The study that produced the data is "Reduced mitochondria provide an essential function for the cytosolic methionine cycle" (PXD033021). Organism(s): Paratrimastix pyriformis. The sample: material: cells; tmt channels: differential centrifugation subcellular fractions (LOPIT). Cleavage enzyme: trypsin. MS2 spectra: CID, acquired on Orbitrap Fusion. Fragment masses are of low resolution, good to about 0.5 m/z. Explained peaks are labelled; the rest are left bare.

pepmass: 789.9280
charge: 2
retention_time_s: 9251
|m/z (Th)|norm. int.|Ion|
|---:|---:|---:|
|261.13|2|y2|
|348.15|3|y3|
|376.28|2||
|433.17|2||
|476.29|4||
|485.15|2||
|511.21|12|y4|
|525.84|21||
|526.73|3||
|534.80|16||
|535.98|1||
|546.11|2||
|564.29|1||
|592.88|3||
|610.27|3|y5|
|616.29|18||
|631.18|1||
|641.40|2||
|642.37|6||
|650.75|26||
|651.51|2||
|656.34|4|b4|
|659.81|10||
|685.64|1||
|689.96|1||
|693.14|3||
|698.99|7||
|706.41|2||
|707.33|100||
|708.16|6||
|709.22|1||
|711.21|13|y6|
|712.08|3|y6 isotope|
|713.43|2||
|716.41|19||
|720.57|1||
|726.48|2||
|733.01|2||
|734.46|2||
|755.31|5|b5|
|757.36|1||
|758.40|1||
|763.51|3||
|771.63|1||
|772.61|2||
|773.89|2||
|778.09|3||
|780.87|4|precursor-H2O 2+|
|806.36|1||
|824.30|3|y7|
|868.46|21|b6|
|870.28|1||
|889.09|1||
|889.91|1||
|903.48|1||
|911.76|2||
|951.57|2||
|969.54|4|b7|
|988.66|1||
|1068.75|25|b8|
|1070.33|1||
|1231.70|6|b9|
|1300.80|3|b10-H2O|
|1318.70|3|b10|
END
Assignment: (+229.16)-DDPVVITVYSLE (secure, 99%)
Calculated monoisotopic mass: 1577.8391 Da
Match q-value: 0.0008
Source protein: O-acetyl-ADP-ribose deacetylase 1 (PAPYR_3896, A0ABQ8UKV7)
Location: 133-144
Taxon: Paratrimastix pyriformis
Neutral mass: 1577.841 Da